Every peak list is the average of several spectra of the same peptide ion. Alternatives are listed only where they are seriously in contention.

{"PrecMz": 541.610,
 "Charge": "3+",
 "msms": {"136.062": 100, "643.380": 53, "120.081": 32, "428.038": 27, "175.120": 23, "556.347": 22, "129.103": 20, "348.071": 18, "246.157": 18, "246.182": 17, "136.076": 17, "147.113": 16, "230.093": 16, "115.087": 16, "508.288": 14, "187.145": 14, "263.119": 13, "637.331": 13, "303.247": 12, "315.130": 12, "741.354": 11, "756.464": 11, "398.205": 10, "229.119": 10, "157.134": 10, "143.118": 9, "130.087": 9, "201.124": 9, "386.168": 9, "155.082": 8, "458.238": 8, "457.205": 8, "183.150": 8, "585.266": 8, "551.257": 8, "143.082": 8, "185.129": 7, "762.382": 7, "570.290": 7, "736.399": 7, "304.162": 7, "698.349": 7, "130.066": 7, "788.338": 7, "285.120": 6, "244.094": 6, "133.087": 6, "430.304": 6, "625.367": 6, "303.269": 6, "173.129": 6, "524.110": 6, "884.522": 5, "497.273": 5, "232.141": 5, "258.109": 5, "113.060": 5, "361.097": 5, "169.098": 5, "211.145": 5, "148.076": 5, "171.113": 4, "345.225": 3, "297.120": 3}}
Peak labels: 147.113 (y1), 246.182 (y2), 430.304 (y4), 741.354 (y7), 143.082 (b2), 570.290 (b7), 698.349 (b9), 129.103 (y1-H2O), 130.087 (y1-NH3), 556.347 (y6-H3PO4), 643.380 (y7-H3PO4), 756.464 (y8-H3PO4), 884.522 (y10-H3PO4), 115.087 (a2), 244.094 (int(DAG)), 315.130 (int(DAGA))
Peptide call: AAIDAGAAGAISGS[Phospho]AIVK
Assignment confidence: moderate, 80%
Competing matches: AAIDAGAAGAIS[Phospho]GSAIVK, very weak, 15%

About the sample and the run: The sample derives from Escherichia coli. Ions fragmented via HCD.